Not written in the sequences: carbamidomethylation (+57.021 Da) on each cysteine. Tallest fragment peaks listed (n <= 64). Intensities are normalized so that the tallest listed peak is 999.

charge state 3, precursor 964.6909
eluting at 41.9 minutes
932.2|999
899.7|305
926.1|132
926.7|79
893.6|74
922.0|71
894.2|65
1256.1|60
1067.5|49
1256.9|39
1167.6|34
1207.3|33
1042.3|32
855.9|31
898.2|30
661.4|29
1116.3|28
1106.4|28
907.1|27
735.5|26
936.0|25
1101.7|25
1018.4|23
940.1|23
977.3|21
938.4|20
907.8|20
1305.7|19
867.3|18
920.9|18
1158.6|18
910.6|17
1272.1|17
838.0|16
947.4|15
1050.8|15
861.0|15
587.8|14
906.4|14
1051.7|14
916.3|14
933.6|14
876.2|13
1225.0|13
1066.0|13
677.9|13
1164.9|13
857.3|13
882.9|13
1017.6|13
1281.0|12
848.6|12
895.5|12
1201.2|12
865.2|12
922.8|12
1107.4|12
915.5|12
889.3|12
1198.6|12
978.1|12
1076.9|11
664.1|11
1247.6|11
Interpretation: S[Phospho]DVS[Phospho]DQEEDEES[Phospho]ERCPVSINLSK (fairly confident)
Mods: phosphorylation on S1, phosphorylation on S4 and phosphorylation on S12
Chemical formula: C105H173N30O57P3S
Explained intensity: 45%
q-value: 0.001
Organism: Mus musculus
Observed mass: 2891.051 Da
Residues the ladder does not order: S1-V3, S4-E8, D9-E11, S12-R14, C15-V17, S18-K23
Fragment assignments:
- 661.4: y6
- 735.5: y12^2+
- 922.0: y15^2+
- 932.2: precursor-H3PO4^3+
- 938.4: b14^2+
- 1116.3: b17^2+
- 1167.6: b19-H3PO4^2+
- 1256.1: y20^2+

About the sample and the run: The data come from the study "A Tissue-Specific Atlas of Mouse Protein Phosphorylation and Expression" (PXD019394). In terms of species, the sample is from Mus musculus. The sample: run type: fraction series; material: testis; extract: phosphopeptides, SCX-IMAC enrichment; fraction: 2. The proteins underwent trypsin digestion. Mass spectrometer LTQ Orbitrap, fragmentation CID. Fragment tolerance: 0.5 m/z.